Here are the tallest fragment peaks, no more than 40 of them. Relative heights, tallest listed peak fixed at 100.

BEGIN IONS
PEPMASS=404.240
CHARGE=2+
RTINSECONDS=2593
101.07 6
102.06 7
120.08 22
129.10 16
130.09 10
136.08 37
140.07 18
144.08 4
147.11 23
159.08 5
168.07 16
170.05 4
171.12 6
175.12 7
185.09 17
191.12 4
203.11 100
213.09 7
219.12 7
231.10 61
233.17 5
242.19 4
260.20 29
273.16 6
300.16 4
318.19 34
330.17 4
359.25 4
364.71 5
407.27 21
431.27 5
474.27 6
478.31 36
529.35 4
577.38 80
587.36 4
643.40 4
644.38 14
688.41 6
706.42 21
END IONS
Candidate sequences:
#1 TEVAFLK 99%
Modified residues: none; Elemental formula: C38H62N8O11; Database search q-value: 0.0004; Observed mass: 806.465 Da; Order not shown by the fragments: none
Matched peaks:
* 102.06 = immonium E
* 120.08 = immonium F
* 129.10 = y(1)-H2O
* 130.09 = y(1)-NH3
* 147.11 = y(1)
* 171.12 = VA internal
* 191.12 = AF-CO internal
* 203.11 = a(2)
* 213.09 = b(2)-H2O
* 219.12 = AF internal
* 231.10 = b(2)
* 242.19 = y(2)-H2O
* 260.20 = y(2)
* 300.16 = EVA internal
* 318.19 = VAF internal
* 330.17 = b(3)
* 407.27 = y(3)
* 431.27 = VAFL internal
* 478.31 = y(4)
* 577.38 = y(5)
* 688.41 = y(6)-H2O
* 706.42 = y(6)
Probably co-isolated: YGLDALR [z=2] - y(1) 175.12, y(3) 359.25, y(4) 474.27, y(5) 587.36, y(6) 644.38

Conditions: Sample conditions: material: bacterial cells; medium: meat simulation medium; time: exponential growth phase. The digest was prepared with trypsin. Fragmentation: HCD; instrument: Q Exactive HF-X.